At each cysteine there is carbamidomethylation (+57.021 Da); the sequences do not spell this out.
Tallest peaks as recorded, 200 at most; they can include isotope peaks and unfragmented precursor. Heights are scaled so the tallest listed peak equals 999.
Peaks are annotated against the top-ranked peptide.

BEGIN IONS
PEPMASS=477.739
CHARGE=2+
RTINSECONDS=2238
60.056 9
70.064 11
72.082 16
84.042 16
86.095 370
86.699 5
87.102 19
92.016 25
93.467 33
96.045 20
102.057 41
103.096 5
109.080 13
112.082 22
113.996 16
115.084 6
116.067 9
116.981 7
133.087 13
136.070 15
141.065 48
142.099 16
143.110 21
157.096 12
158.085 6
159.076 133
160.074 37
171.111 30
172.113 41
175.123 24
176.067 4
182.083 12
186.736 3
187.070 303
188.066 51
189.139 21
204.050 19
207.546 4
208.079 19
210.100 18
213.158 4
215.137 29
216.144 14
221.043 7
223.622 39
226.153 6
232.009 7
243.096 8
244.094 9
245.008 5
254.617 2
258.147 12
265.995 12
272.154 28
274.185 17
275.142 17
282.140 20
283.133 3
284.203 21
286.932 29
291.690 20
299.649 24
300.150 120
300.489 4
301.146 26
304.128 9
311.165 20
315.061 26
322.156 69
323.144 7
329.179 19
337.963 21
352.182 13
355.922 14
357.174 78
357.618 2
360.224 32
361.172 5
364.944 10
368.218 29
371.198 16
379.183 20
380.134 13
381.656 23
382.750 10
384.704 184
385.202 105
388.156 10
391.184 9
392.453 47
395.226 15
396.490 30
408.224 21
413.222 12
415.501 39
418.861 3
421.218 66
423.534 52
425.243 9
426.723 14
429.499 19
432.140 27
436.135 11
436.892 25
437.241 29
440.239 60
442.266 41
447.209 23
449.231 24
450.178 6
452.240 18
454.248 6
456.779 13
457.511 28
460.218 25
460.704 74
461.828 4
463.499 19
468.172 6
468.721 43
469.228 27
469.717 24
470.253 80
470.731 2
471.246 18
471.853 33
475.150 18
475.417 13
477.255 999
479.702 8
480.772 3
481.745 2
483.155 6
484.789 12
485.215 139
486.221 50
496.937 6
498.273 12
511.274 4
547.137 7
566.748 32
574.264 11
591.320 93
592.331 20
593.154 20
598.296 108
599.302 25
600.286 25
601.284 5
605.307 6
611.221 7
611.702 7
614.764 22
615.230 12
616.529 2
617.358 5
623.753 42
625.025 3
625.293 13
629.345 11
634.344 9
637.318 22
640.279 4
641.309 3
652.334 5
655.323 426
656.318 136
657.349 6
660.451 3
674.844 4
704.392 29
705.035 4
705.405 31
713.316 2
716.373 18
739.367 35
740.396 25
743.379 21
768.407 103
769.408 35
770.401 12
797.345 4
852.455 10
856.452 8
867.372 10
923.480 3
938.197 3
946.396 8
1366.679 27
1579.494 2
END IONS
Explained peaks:
322.156 y2+
485.215 y3+
598.296 y4+
299.649 y4++
655.323 y5+
768.407 y6+
384.704 y6++
449.231 y7++
187.070 b2+
300.150 b3+
357.174 b4+
470.253 b5+
421.218 y3-CH4SO+
591.320 y5-CH4SO+
282.140 b3-H2O+
452.240 b5-H2O+
159.076 a2+
272.154 a3+
329.179 a4+
442.266 a5+
171.111 int(LG)
86.095 immonium L/I
385.202 y6++ isotope
486.221 y3+ isotope
599.302 y4+ isotope
769.408 y6+ isotope
Possible identities:
#1 GELGIYM[Oxidation]R	99%
Formula: C41H67N11O13S
Explained intensity: 42%
Backbone bonds with an ion: 6 of 7
Organism: Haloferax mediterranei
Neutral mass: 953.463 Da
Order not fixed by the main ion series: M7-R8

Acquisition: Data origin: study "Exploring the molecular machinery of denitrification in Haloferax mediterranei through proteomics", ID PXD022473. Material from Haloferax mediterranei ATCC 33500 was analysed. Conditions of this sample: strain: R-4 (ATCC 33500); material: membrane fraction (detergent micelles); genotype: wild type; treatment: anaerobic with 50 mM nitrate (denitrifying); time: 6 days anaerobic incubation; medium: 20% salt water with 0.5% yeast extract; extract: Triton X-100 solubilised membrane proteins; method: reversed-phase peptide LC, positive ESI QTOF, Auto MS/MS. Enzyme used for proteolysis: trypsin. Ions fragmented via CID.